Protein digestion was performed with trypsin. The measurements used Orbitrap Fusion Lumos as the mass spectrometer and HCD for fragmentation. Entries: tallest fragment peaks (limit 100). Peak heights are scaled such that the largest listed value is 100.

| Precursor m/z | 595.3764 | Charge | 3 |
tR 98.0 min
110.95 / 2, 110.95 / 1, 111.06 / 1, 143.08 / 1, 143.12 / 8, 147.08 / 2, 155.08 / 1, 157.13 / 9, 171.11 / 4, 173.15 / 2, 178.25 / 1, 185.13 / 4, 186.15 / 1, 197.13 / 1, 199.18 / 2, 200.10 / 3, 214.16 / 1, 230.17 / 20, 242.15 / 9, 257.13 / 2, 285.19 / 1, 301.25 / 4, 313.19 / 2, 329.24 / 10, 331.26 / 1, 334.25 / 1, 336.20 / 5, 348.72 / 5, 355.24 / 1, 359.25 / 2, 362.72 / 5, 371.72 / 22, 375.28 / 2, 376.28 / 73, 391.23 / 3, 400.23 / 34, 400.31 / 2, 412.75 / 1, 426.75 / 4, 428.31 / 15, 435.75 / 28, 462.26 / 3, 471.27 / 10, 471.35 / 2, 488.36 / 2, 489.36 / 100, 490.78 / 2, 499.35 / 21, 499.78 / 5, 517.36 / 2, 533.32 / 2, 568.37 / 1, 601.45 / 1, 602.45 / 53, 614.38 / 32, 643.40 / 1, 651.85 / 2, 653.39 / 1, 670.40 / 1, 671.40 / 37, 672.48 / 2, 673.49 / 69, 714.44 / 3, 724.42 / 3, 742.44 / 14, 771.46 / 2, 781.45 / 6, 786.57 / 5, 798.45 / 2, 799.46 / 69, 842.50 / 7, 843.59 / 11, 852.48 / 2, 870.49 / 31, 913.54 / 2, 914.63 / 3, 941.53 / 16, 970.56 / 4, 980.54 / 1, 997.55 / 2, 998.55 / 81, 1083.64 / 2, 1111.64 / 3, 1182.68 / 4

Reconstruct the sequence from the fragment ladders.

The precursor sits at m/z 595.3764 with charge 3+, so the neutral mass is 1783.107 Da.

Reading the y ions from the C-terminus, with water plus a proton (19.018) as the start:
y1 376.28: +357.26 = K(+229.16)
y2 489.36: +113.08 = L/I
y3 602.45: +113.09 = L/I
y4 673.49: +71.04 = A
y5 786.57: +113.08 = L/I
y6 843.59: +57.02 = G
y7 914.63: +71.04 = A
From the final y ion to the whole peptide (MH+): 869.48 = a gap of unknown composition

Reading the b ions from the N-terminus, with a proton (1.007) as the start:
b1 329.24: +328.23 = V with the terminal +229.16
b2 428.31: +99.07 = V
b3 499.35: +71.04 = A
b4 614.38: +115.03 = possibly D
b5 671.40: +57.02 = G
b6 742.44: +71.04 = A
b7 799.46: +57.02 = G
b8 870.49: +71.03 = A
b9 941.53: +71.04 = A
b10 998.55: +57.02 = G
b11 1111.64: +113.09 = L/I
b12 1182.68: +71.04 = A
Interval from the last b ion to the full peptide (MH+ less H2O): 583.42 = a gap of unknown composition

These singly charged ions give only part of the sequence: [TMT6plex]-VVA<gap 115.03>GAGAAGLALLK[TMT6plex]. Leu and Ile weigh the same, so both are written L.

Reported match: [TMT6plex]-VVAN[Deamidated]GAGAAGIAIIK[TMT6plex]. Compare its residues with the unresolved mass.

115.03 Da is N[Deamidated], whose residues add up to 115.027.
Peptide mass: 1783.097 Da (calculated).

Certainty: very high
Fragment ions: 143.08 [internal AA], 143.12 [internal VA-CO], 157.13 [internal IA-CO], 171.11 [internal VA], 185.13 [internal IA], 200.10 [internal AGA], 230.17 [intact tag], 242.15 [internal AGI], 257.13 [internal GAGA], 301.25 [a(1)+], 313.19 [internal AAGI], 329.24 [b(1)+], 355.24 [internal GIAI], 359.25 [y(1)-NH3+], 376.28 [y(1)+], 400.31 [a(2)+], 428.31 [b(2)+], 471.35 [a(3)+], 489.36 [y(2)+], 499.35 [b(3)+], 602.45 [y(3)+], 614.38 [b(4)+], 643.40 [a(5)+], 653.39 [b(5)-H2O+], 670.40 [y(13)-NH3++], 671.40 [b(5)+], 673.49 [y(4)+], 714.44 [a(6)+], 724.42 [b(6)-H2O+], 742.44 [b(6)+], 771.46 [a(7)+], 781.45 [b(7)-H2O+], 786.57 [y(5)+], 799.46 [b(7)+], 842.50 [a(8)+], 843.59 [y(6)+], 852.48 [b(8)-H2O+], 870.49 [b(8)+], 913.54 [a(9)+], 914.63 [y(7)+], 941.53 [b(9)+], 970.56 [a(10)+], 980.54 [b(10)-H2O+], 998.55 [b(10)+], 1083.64 [a(11)+], 1111.64 [b(11)+], 1182.68 [b(12)+]